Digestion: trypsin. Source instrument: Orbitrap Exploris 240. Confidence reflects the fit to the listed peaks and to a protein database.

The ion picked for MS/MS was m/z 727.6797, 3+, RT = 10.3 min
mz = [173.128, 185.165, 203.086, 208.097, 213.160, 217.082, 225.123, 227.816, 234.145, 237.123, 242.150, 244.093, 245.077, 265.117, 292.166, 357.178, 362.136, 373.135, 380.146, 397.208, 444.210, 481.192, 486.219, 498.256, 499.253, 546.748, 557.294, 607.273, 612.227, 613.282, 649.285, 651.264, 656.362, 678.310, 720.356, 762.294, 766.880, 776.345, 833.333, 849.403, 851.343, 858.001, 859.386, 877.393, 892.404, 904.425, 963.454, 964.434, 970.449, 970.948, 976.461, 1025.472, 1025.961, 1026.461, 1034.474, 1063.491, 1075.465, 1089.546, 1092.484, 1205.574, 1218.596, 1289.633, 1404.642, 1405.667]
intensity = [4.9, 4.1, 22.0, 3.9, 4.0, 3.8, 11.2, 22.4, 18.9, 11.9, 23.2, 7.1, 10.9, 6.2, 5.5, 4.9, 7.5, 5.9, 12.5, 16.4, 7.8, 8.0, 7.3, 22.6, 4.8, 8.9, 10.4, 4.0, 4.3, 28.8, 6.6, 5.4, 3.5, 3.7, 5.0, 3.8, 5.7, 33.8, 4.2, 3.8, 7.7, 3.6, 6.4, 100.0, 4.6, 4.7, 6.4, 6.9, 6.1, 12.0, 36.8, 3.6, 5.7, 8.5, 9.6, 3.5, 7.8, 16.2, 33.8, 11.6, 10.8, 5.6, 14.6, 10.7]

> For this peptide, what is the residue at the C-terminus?
That is lysine (K).

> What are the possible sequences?
IQDEYKDAELVTYDTYSK (near certain, 99%)

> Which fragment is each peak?
- y2+, 234.145
- y3+, 397.208
- y4+, 498.256
- y5+, 613.282
- y6+, 776.345
- y7+, 877.393
- y8+, 976.461
- y9+, 1089.546
- y10+, 1218.596
- y11+, 1289.633
- y12+, 1404.642
- y13++, 766.880
- y16++, 970.449
- y17++, 1034.474
- b2+, 242.150
- b3+, 357.178
- b4+, 486.219
- b5+, 649.285
- b7+, 892.404
- b8+, 963.454
- b9+, 1092.484
- b9++, 546.748
- b10+, 1205.574
- y7-H2O+, 859.386
- y15-NH3++, 904.425
- y17-H2O++, 1025.472
- y17-NH3++, 1025.961
- b2-NH3+, 225.123
- b9-NH3+, 1075.465
- internal LV-CO, 185.165
- internal LV, 213.160
- internal DT, 217.082
- internal TY-CO, 237.123
- internal QD, 244.093
- internal DE, 245.077
- internal TY, 265.117
- internal YK, 292.166
- internal TYD-H2O, 362.136
- internal QDE, 373.135
- internal TYD, 380.146
- internal KDAE, 444.210
- internal TYDT, 481.192
- y16++ M+1, 970.948
- y17-NH3++ M+1, 1026.461

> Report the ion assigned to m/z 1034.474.
Peak m/z 1034.474 -> y17++: the last 17 residues (QDEYKDAELVTYDTYSK), charge 2+.

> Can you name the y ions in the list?
y2, y3, y4, y5, y6, y7, y8, y9, y10, y11, y12, y13, y16 and y17.

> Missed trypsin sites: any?
The peptide has 1, after K6.